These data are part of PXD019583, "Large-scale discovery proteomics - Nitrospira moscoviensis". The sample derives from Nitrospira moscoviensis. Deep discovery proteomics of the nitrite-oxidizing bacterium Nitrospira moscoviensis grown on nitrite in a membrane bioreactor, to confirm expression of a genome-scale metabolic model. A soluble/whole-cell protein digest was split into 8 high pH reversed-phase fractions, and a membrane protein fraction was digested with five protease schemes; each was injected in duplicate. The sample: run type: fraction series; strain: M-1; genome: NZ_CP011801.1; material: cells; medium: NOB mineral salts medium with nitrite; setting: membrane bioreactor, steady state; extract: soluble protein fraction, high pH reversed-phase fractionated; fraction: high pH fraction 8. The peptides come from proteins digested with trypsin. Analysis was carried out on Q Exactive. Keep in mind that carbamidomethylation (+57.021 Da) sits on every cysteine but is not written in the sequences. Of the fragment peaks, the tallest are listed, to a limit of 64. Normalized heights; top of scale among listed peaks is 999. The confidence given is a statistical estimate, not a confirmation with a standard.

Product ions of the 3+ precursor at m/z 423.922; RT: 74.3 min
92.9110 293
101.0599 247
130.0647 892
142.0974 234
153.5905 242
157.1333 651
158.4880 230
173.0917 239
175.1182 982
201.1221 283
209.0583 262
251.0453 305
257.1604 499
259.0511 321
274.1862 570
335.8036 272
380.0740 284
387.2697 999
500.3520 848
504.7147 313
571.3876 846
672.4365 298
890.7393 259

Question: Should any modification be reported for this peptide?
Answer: Nope.

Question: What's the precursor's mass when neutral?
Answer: 1268.744 Da, which is the difference m/z − 1.00728 multiplied by 3.

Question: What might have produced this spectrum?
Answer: LAQGDLTALLVR
Confidence: 99%
Could also be: none found

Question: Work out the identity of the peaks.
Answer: 175.1182 = y1, 274.1862 = y2, 387.2697 = y3, 500.3520 = y4, 571.3876 = y5, 672.4365 = y6, 257.1604 = y2-NH3, 157.1333 = a2, 173.0917 = int(TA)

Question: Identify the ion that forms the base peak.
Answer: The peak at m/z 387.2697 is the ion y3, which here means the last 3 residues (LVR), charge 1+.

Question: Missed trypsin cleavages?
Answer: No, none.

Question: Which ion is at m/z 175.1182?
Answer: The ion at m/z 175.1182 is y1, corresponding to the last residue (R), charge 1+.